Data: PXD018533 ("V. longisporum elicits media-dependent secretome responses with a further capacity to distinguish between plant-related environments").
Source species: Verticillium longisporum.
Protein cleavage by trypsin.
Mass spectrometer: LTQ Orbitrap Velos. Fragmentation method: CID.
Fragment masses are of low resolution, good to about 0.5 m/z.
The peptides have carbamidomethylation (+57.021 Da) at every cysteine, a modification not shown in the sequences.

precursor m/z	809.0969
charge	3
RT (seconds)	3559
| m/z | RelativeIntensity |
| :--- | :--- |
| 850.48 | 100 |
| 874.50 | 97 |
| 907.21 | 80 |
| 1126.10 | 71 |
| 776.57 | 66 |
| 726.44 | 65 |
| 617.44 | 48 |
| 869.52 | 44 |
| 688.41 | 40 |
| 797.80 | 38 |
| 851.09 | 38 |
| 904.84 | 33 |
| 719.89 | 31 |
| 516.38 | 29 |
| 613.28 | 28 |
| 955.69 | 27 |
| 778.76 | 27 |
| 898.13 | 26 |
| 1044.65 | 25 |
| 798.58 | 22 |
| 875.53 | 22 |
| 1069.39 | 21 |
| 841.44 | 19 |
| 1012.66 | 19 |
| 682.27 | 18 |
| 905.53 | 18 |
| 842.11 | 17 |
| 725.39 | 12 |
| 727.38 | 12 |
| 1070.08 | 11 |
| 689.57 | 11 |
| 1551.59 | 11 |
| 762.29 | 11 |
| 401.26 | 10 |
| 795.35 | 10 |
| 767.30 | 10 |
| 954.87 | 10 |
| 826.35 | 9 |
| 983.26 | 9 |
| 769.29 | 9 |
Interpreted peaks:
- 850.48: y16++
- 874.50: y7+
- 907.21: y17++
- 1126.10: b22++
- 776.57: b16++
- 726.44: b7+
- 617.44: y5+
- 869.52: b17++
- 688.41: y6+
- 904.84: b18++
- 719.89: b15++
- 516.38: y4+
- 613.28: b6+
- 955.69: b19++
- 778.76: y14++
- 898.13: y17-H2O++
- 1044.65: y9+
- 875.53: y7+ isotope
- 1069.39: b21++
- 841.44: y16-H2O++
- 727.38: b7+ isotope
- 689.57: y6+ isotope
- 401.26: y3+
- 983.26: y19-H2O++
ID: IQ(deam)EAGLISGPANTQGIWATDLLR
ID confidence: favoured, 80%
Measured neutral mass: 2424.269 Da